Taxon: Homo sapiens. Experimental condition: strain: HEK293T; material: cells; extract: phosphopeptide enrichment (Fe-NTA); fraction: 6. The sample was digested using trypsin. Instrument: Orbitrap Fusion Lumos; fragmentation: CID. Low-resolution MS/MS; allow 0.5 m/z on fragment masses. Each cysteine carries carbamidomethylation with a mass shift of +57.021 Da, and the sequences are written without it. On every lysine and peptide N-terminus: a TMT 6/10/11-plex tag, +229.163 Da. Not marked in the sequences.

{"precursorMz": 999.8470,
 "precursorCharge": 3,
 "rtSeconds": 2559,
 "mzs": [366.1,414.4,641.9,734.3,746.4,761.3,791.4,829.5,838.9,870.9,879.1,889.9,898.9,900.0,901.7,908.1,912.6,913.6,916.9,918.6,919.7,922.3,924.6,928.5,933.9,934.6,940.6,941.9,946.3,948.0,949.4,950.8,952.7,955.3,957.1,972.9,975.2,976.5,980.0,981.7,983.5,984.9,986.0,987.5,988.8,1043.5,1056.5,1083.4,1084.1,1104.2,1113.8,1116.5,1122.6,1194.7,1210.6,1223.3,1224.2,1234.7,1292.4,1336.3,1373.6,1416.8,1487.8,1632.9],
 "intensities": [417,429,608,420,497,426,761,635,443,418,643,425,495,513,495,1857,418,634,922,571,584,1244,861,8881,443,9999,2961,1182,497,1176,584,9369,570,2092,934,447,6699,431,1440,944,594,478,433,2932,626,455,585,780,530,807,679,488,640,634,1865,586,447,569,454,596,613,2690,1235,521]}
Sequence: ALPTSKPEGS[Phospho]LHSS[Phospho]PVGPSSSK
Match probability: 0.30
Alternative assignments: ALPTSKPEGS[Phospho]LHS[Phospho]SPVGPSSSK [0.20]; ALPTS[Phospho]KPEGSLHSS[Phospho]PVGPSSSK [0.15]; ALPTSKPEGSLHS[Phospho]S[Phospho]PVGPSSSK [0.10]
These differ only in where the modification sits.
Explained peaks (best match):
414.4  b2
734.3  y5
746.4  y12(2+)
791.4  y6
879.1  b12(2+)
957.1  b14-H3PO4(2+)
987.5  y8
1083.4  b17-H3PO4(2+)
1104.2  b16(2+)